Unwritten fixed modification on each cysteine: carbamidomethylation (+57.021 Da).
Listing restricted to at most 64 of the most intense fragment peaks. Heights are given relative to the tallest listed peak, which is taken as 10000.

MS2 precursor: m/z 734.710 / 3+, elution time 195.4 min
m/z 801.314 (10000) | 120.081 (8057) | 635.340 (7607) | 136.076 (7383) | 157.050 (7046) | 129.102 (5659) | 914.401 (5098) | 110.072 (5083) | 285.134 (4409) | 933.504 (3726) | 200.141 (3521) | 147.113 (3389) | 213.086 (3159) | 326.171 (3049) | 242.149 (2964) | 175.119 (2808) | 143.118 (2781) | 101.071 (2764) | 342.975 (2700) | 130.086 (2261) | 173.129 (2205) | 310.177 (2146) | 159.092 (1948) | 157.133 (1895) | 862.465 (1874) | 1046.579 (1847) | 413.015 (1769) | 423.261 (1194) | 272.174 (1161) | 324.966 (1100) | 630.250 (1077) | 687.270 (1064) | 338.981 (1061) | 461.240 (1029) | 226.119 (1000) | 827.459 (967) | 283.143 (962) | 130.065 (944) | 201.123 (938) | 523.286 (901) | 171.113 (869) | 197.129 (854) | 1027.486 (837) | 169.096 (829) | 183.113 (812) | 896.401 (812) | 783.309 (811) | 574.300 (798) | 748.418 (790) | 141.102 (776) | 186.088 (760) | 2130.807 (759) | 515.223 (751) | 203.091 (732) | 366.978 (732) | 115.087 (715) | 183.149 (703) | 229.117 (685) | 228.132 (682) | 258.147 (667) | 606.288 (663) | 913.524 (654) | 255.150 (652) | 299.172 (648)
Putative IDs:
1. HFTEDGNILQLANLPDLYK via the M+1 peak (0.50)
2. HFTEDGNILQ(deam)LANLPDLYK (0.40)
Protein's organism: Homo sapiens
Measured neutral mass: 2201.108 Da (M+1 peak)
Peak labels (top candidate): Imm-Q (101.071), Imm-H (110.072), Imm-F (120.081), y1-H2O (129.102), y1-NH3 (130.086), Imm-Y (136.076), y1 (147.113), AN internal (186.088), NI-CO internal (200.141), DL-CO internal (201.123), PD internal (213.086), NI internal (228.132), DL internal (229.117), LQ internal (242.149), b2 (285.134), LAN internal (299.172), y2 (310.177), LPD internal (326.171), y3 (423.261), b4 (515.223), b5 (630.250), y5 (635.340), b6 (687.270), y6 (748.418), b7-H2O (783.309), b7 (801.314), y7 (862.465), b8-H2O (896.401), b8 (914.401), y8 (933.504), b9 (1027.486), y9 (1046.579)

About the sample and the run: Taxon: Homo sapiens. Recorded for this sample: strain: ZR-75-1; material: cultured breast cancer cells; health: breast carcinoma cell line; method: label-free LC-MS/MS, Q Exactive. Proteolysis was carried out with trypsin. MS2 fragmentation method: HCD.